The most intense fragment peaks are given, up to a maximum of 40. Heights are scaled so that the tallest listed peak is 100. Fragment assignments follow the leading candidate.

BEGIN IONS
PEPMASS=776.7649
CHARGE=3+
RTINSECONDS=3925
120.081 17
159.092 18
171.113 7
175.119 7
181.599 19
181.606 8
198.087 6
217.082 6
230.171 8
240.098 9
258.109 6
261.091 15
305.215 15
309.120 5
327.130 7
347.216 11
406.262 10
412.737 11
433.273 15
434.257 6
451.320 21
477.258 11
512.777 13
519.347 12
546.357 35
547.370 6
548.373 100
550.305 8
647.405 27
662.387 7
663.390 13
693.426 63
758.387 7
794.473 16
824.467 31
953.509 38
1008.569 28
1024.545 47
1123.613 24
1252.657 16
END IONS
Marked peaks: y(1)+ +K(+304.21) 451.320, y(2)+ +P 548.373, b(1)+ +(+304.21)-Q 433.273, b(2)+ +L 546.357, b(3)+ +F 693.426, b(4)+ +M 824.467, b(5)+ +E 953.509, b(6)+ +A 1024.545, b(7)+ +V 1123.613, b(8)+ +E 1252.657, internal AV 171.113, internal SE 217.082, internal EQ-H2O 240.098, internal EQ 258.109, internal ME 261.091, immonium F 120.081, whole tag 305.215
Rank 1: (+304.21)-QLFMEAVEQSEALPK(+304.21)
Match confidence: 99%
Modifications: a TMTpro tag on the N-terminus and a TMTpro tag on K15; Error: +1.6 ppm; Explained intensity: 64%; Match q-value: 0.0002; Precursor neutral mass: 2327.273 Da; Order taken from the database: Q9-L13

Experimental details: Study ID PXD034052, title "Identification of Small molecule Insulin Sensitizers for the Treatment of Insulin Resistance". The sample derives from Mus musculus. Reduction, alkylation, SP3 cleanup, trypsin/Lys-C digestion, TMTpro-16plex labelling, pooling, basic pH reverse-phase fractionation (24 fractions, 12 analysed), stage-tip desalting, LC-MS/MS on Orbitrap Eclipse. The sample: multiplex: pooled TMTpro-16plex channels of mixed experimental conditions. Proteins were subjected to digestion with trypsin. Tandem mass spectra were obtained on Orbitrap Eclipse by means of HCD fragmentation.